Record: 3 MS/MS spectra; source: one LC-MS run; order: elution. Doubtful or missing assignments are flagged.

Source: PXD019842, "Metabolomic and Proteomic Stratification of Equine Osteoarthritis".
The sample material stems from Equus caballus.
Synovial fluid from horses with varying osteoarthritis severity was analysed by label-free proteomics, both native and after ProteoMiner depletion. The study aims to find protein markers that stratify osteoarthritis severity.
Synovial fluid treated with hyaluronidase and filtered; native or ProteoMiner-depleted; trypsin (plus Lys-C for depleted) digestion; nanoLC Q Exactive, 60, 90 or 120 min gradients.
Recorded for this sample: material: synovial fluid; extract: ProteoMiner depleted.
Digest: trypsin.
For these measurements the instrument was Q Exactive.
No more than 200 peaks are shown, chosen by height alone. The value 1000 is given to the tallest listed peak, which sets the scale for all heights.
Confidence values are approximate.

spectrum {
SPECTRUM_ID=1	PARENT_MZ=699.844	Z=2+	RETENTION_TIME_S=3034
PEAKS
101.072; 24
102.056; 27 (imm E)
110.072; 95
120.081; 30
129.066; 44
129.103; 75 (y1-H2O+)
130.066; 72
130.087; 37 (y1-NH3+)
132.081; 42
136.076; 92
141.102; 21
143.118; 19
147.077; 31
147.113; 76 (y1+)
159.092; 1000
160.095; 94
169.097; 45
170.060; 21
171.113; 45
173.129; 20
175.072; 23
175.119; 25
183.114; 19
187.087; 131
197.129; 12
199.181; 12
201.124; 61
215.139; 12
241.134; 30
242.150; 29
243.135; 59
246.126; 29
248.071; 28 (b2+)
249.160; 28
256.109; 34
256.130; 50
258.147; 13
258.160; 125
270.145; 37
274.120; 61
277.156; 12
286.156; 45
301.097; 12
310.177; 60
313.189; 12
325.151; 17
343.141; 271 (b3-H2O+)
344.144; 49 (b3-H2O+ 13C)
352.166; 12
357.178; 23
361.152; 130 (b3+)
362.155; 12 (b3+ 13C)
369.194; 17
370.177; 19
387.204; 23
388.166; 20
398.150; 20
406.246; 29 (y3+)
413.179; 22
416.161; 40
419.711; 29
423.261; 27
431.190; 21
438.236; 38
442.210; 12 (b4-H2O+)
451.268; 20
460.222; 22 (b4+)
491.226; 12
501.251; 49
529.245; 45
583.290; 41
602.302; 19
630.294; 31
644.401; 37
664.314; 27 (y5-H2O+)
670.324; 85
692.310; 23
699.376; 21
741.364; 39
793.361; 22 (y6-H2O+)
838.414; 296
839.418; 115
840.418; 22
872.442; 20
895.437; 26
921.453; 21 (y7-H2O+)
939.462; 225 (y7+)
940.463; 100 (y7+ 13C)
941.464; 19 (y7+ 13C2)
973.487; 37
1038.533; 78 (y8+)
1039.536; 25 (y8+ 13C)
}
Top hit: SC(cam)IVKEM(ox)EKMK
How sure: about even
Runners-up: none

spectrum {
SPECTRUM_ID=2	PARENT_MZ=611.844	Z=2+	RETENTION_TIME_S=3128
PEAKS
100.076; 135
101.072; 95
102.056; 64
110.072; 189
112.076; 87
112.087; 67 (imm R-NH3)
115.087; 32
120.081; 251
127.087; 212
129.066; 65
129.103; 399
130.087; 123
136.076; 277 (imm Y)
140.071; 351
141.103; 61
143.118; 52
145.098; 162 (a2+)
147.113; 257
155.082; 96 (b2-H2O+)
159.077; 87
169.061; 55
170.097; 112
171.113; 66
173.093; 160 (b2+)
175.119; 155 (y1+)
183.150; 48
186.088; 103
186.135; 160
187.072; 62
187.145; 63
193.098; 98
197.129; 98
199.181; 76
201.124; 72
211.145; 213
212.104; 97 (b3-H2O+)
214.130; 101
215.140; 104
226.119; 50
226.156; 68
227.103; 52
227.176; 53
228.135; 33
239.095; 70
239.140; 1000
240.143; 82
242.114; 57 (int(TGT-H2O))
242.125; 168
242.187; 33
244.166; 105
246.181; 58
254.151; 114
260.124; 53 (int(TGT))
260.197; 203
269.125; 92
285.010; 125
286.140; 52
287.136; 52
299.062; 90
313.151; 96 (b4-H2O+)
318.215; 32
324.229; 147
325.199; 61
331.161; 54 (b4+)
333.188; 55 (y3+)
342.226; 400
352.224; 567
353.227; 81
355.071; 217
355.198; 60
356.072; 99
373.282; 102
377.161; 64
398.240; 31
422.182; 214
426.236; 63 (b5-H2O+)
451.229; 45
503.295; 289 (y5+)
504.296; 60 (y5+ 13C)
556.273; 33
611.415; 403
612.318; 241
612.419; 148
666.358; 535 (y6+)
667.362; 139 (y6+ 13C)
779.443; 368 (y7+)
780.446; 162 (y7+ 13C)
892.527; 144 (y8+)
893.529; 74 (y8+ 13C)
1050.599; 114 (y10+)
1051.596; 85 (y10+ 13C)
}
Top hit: ATGTLLYGLASR
How sure: highly likely
Runners-up: none
Elemental formula: C54H91N15O17 | Intensity explained: 26% | Backbone bonds with an ion: 7 of 11 | Species: Equus caballus

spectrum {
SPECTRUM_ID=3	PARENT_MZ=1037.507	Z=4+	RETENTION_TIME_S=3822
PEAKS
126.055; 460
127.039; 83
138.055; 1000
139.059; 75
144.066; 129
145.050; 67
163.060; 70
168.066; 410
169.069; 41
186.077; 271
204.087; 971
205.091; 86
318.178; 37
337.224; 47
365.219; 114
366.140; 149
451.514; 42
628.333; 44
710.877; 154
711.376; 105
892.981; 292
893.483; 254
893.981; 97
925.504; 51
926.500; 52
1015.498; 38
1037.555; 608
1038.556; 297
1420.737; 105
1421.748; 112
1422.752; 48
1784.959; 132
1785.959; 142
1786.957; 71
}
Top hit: no peptide assigned